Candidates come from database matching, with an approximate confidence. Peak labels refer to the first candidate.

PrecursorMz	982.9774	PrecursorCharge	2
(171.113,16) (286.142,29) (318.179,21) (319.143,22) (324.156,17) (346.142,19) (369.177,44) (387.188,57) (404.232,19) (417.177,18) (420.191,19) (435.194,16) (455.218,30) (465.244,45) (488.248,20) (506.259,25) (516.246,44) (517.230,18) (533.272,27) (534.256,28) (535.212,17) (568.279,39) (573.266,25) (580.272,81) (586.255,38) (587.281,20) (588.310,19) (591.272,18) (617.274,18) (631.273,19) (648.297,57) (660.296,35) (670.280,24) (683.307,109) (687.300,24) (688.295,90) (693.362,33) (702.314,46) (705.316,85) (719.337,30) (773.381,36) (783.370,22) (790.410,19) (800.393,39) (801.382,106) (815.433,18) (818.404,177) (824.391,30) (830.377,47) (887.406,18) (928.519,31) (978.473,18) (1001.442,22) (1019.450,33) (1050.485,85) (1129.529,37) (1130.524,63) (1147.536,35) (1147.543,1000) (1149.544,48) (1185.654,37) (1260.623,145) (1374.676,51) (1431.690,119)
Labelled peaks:
ion	m/z
b2	171.113
b3	286.142
y3	318.179
int(PPE)	324.156
b4-H2O	369.177
b4	387.188
y4	465.244
a5	506.259
b5-H2O	516.246
y9-NH3^2	517.230
b5	534.256
int(PPEMI)	568.279
b6-H2O	573.266
y5	580.272
int(PEMID)	586.255
b6	591.272
int(PPEMID)	683.307
b7-H2O	687.300
b7-NH3	688.295
y6	693.362
b7	705.316
a8	790.410
b8-H2O	800.393
b8-NH3	801.382
b8	818.404
y7	824.391
y9	1050.485
y10-H2O	1129.529
y10-NH3	1130.524
y10	1147.543
y11	1260.623
y12	1374.676
y13	1431.690
ID: AVDTFGNIPPEMIDFGNK
Posterior probability: 99%
Alternative assignments: none close
Calculated mass: 1963.9350 Da | Mass error: +2.7 ppm | Matched intensity: 77% | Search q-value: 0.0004 | Measured neutral mass: 1963.940 Da

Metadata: The analysed material came from Bacillus thuringiensis. The protein sample was treated with trypsin for digestion. Acquisition was done on TripleTOF 6600.